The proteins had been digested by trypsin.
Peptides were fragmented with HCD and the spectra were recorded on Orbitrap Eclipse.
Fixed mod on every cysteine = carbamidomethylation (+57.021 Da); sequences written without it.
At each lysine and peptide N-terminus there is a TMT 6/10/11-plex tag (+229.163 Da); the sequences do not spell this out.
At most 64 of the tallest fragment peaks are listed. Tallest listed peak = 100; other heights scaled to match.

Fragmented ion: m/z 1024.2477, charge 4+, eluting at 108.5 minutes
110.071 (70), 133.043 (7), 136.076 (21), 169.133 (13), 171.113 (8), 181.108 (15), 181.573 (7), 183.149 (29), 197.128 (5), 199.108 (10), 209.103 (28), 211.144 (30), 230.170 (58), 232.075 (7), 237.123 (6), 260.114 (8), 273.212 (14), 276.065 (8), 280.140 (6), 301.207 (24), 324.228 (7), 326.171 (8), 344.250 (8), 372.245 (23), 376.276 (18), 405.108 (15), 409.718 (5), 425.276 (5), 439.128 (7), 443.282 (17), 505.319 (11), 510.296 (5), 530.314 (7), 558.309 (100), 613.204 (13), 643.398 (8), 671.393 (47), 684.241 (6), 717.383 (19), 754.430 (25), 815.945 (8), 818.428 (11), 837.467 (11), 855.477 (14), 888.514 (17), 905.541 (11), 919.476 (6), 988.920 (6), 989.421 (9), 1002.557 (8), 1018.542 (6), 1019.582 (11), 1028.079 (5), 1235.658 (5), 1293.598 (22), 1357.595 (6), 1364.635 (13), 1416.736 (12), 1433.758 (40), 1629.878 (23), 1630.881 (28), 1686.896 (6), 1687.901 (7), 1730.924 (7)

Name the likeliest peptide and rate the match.
AAADLM[+15.9949]TYCDAHACEDPLITPVPTSENPFREK, 0.99

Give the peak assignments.
H immonium 110.071, C(cam) immonium 133.043, Y immonium 136.076, int(PV-28) 169.133, int(TP-28) 171.113, int(AH-28) 181.108, int(PL-28) 183.149, int(PV) 197.128, int(TP) 199.108, int(AH) 209.103, int(PL) 211.144, tag ion 230.170, int(AC) 232.075, a1 273.212, int(CD) 276.065, int(AHA) 280.140, b1 301.207, int(PLI) 324.228, int(DPL) 326.171, a2 344.250, b2 372.245, y1 376.276, int(CED) 405.108, b3-18 425.276, int(YCD) 439.128, b3 443.282, y2 505.319, y6^2+ 510.296, a4 530.314, b4 558.309, a5 643.398, b5 671.393, y10^2+ 717.383, b6-64 754.430, b6 818.428, b7-64 855.477, y5-17 888.514, y5 905.541, b7 919.476, y6-17 1002.557, b8-64 1018.542, y6 1019.582, y8 1235.658, b10-64 1293.598, b10 1357.595, b11-64 1364.635, y10-17 1416.736, y10 1433.758, y12 1629.878, y12 iso1 1630.881, y13 1730.924

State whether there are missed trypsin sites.
1 missed, following R30.